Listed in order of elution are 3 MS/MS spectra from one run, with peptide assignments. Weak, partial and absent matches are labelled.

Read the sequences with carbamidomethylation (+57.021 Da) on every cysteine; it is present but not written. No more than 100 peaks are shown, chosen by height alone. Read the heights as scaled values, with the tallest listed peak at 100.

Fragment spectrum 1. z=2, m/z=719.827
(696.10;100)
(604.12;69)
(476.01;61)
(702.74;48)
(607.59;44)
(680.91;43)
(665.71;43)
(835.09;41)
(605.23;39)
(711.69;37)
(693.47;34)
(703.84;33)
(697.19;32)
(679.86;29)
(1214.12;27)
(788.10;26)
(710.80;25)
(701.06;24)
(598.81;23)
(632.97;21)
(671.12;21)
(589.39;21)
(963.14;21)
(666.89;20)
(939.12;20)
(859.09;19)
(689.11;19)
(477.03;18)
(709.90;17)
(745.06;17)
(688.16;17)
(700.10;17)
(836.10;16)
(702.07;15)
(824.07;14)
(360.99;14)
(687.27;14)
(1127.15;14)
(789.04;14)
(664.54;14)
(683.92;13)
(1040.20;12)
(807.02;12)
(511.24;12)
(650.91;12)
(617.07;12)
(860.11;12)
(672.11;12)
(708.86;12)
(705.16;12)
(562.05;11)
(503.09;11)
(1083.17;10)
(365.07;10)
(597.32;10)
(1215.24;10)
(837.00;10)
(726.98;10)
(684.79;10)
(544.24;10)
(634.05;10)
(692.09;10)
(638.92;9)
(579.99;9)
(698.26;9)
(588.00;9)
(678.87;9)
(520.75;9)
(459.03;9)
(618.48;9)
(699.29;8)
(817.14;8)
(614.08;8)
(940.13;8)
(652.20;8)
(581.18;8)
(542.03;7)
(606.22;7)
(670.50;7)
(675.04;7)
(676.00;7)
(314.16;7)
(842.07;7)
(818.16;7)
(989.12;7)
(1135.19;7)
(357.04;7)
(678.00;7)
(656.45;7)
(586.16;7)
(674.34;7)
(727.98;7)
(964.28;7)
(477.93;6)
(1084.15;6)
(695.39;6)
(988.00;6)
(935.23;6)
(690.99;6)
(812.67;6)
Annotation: 360.99 (y3); 476.01 (y4); 477.03 (y4 isotope); 562.05 (b5-H2O); 579.99 (b5); 586.16 (y5-H2O); 604.12 (y5); 650.91 (b6); 700.10 (y6-NH3); 710.80 (precursor-H2O++); 711.69 (precursor-NH3++); 788.10 (y7); 789.04 (y7 isotope); 817.14 (b8-H2O); 835.09 (b8); 836.10 (b8 isotope); 842.07 (y8-NH3); 859.09 (y8); 860.11 (y8 isotope); 935.23 (a9); 963.14 (b9); 964.28 (b9 isotope)
Match: SSEFEAAIQN(deam)GER 98%
Residues the ladder does not order: S1-E5, A7-I8, G11-R13

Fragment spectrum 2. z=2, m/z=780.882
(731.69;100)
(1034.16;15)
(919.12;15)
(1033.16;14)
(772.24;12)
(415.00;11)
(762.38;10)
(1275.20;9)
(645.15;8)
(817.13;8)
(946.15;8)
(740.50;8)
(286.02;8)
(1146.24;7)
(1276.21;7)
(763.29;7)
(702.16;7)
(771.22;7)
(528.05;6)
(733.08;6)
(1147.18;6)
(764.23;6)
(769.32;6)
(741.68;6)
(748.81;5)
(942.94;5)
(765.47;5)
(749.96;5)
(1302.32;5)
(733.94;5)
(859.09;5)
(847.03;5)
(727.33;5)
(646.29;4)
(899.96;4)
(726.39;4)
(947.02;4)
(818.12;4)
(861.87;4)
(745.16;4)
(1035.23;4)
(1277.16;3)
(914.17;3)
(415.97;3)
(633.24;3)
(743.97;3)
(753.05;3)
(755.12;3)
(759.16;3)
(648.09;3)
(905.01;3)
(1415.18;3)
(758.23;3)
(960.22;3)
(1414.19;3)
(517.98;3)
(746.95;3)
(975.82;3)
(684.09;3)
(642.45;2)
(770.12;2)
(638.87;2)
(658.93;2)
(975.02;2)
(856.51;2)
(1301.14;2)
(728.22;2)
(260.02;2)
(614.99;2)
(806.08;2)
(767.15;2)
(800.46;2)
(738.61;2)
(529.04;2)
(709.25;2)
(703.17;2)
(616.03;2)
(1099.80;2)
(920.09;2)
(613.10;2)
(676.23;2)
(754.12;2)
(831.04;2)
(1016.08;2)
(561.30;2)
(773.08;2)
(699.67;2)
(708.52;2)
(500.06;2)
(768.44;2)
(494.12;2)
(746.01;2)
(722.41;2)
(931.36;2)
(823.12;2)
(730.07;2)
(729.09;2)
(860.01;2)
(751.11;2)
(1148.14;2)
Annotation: 260.02 (y2); 286.02 (b2); 415.00 (b3); 415.97 (b3 isotope); 528.05 (b4); 529.04 (b4 isotope); 614.99 (b5); 645.15 (y6); 646.29 (y6 isotope); 702.16 (y7); 703.17 (y7 isotope); 731.69 (y13++); 817.13 (y8); 818.12 (y8 isotope); 859.09 (b7); 860.01 (b7 isotope); 946.15 (y9); 947.02 (y9 isotope); 1033.16 (y10); 1146.24 (y11); 1147.18 (y11 isotope); 1275.20 (y12); 1276.21 (y12 isotope)
Match: VWEISEDGN(deam)GNVIK 70% or VWEISEDGNGN(deam)VIK 25%
The site of the modification is ambiguous.

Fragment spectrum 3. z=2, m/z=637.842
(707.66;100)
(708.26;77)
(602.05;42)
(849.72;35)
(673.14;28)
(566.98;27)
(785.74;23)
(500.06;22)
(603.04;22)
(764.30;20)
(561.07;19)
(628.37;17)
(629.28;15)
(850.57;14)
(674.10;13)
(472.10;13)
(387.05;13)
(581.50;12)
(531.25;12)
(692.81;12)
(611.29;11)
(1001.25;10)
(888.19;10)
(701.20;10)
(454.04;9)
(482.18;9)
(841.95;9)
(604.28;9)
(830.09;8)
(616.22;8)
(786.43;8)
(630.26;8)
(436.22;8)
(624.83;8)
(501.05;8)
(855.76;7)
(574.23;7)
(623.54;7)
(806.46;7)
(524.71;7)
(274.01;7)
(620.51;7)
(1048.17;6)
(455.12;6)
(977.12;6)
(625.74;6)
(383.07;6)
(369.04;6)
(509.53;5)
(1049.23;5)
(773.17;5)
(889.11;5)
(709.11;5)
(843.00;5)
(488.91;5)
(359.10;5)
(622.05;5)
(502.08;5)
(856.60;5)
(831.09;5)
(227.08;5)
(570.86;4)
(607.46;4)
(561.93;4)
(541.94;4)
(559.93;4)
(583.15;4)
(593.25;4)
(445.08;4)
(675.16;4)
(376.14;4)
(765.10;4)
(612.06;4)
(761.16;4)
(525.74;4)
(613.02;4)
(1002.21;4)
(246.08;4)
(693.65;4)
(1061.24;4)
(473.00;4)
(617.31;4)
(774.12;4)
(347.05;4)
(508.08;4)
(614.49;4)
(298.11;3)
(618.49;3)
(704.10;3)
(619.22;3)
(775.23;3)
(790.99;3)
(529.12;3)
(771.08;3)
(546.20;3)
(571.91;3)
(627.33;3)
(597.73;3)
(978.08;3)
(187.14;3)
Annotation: 274.01 (b2); 369.04 (b3-H2O); 387.05 (b3); 472.10 (y4-NH3); 473.00 (y4-NH3 isotope); 602.05 (y5); 603.04 (y5 isotope); 673.14 (b6); 674.10 (b6 isotope); 773.17 (y7); 888.19 (y8); 889.11 (y8 isotope); 1001.25 (y9); 1002.21 (y9 isotope)
Match: CLLDGNLLQTK 90%
Residues the ladder does not order: C1-L2, G5-N6, L7-K11

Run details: Proteolysis was carried out with trypsin. Acquired with CID fragmentation. MS2 resolution: low (0.5 m/z tolerance).